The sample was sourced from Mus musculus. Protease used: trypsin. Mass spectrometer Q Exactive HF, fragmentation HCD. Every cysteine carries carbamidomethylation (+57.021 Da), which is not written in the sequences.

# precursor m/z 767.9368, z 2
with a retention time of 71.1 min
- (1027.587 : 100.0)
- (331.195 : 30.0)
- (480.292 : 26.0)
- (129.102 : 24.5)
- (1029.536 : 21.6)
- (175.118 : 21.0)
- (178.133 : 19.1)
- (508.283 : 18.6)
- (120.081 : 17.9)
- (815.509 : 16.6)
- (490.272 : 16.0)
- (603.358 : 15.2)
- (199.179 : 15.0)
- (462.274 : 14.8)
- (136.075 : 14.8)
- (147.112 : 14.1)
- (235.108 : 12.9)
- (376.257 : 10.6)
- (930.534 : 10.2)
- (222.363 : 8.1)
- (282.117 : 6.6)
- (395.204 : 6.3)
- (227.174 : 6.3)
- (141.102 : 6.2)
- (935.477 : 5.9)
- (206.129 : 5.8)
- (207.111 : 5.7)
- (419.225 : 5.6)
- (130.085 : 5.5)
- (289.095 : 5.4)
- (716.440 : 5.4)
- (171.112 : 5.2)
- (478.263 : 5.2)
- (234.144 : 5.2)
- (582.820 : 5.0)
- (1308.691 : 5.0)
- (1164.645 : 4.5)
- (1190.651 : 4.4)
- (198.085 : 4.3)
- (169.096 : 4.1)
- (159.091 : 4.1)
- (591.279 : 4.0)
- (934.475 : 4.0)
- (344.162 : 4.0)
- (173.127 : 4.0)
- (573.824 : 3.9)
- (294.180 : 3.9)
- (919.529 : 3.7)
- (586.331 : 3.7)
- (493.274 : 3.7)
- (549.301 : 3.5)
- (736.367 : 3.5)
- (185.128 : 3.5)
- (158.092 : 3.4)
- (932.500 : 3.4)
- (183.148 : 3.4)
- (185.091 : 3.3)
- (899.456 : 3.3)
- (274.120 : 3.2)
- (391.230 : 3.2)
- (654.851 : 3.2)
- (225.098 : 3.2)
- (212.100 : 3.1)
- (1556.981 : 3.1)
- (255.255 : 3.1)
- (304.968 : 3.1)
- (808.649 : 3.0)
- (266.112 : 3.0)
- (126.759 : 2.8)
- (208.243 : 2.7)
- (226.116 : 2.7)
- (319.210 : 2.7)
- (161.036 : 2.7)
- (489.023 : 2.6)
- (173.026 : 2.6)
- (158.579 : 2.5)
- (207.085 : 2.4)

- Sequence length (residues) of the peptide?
  Its length is 14 residues.

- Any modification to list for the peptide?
  No modifications to list.

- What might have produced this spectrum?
  LIGSHPDVLPFALR
Probability: 0.99

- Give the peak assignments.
  175.118 [y_1], 603.358 [y_5], 716.440 [y_6], 815.509 [y_7], 930.534 [y_8], 1027.587 [y_9], 1164.645 [y_10], 582.820 [y_10++], 1308.691 [y_12], 654.851 [y_12++], 227.174 [b_2], 508.283 [b_5], 158.092 [y_1-NH3], 586.331 [y_5-NH3], 573.824 [y_10-H2O++], 490.272 [b_5-H2O], 199.179 [a_2], 480.292 [a_5], 171.112 [internal IG], 185.128 [internal AL], 207.085 [internal SH-H2O], 225.098 [internal SH], 282.117 [internal GSH], 395.204 [internal IGSH], 120.081 [immonium F]

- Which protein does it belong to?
  Midasin (Mdn1, A2ANY6), residues 101 to 114.

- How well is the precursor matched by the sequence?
  The expected m/z is 767.9407, making the error -5.0 ppm.

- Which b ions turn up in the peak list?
  b2 and b5.

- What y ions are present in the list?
  y1, y5, y6, y7, y8, y9, y10 and y12.